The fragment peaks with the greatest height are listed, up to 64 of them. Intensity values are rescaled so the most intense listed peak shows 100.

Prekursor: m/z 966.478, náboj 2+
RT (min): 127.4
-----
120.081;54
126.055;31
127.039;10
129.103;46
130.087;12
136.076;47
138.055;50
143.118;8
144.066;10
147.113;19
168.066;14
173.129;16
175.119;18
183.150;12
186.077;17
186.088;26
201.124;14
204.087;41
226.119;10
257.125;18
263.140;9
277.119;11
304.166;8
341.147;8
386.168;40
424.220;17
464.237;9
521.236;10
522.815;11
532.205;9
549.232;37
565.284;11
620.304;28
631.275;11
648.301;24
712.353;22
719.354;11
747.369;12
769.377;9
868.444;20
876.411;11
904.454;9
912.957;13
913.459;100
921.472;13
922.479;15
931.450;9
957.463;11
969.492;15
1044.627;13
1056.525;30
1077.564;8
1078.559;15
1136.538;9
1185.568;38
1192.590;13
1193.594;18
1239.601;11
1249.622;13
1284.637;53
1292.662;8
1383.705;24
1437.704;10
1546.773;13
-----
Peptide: [+57.0215]-AGAEYVVESTGVFTTTDK
Confidence: 0.65
Assignments:
ion	m/z
Imm-F	120.081
y12+	1284.637
Imm-Y	136.076
y1-H2O+	129.103
b4+	386.168
y11+	1185.568
b5+	549.232
y10+	1056.525
a6+	620.304
b2+	186.088
y13+	1383.705
b6+	648.301
y6+	712.353
y8+	868.444
y1+	147.113
b3+	257.125
y9+	969.492
y14+	1546.773
b7+	747.369
y1-NH3+	130.087
prec-H2O++	957.463
y5+	565.284
b8+	876.411
a5+	521.236
internal YV	263.140
y4+	464.237
internal GVF	304.166

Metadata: The sample under study is from Bombyx mori. The sample: extract: HILIC glycopeptide enrichment, trypsin in-solution digest. Peptides were produced with trypsin as the protease. Acquisition details: instrument Q Exactive HF, fragmentation HCD.